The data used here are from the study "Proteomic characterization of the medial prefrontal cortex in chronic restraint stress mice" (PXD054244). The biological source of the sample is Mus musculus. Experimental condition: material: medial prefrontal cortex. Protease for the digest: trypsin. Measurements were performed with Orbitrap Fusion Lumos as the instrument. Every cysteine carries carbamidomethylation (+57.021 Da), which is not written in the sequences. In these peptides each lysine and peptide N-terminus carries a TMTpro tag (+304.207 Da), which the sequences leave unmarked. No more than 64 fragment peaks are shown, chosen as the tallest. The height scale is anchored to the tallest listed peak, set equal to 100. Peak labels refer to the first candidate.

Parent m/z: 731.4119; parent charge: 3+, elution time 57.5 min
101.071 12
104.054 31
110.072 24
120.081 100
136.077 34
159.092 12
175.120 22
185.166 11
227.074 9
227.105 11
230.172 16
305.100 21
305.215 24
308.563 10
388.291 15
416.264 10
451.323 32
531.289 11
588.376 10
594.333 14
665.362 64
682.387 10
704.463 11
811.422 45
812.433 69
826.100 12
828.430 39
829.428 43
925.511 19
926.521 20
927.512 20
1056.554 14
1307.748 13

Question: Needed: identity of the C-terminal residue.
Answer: Arginine (R)

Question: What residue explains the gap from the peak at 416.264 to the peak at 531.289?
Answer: Gap: 115.025 | Match: aspartate (D) | Residue mass: 115.027

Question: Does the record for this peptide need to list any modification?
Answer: Negative.

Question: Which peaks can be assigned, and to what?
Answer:
ion	m/z
immonium F	120.081
b5	812.433
b4	665.362
y7	828.430
immonium M	104.054
whole tag	305.215
y1	175.120
b6 iso1	926.521
b6	925.511
b3	594.333
immonium Q	101.071
y4	531.289
y3	416.264
y12-NH3++	682.387

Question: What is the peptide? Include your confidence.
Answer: {"SMAAFLLVQVPAEDQIR": "confident"}

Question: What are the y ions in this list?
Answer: y1, y3, y4 and y7.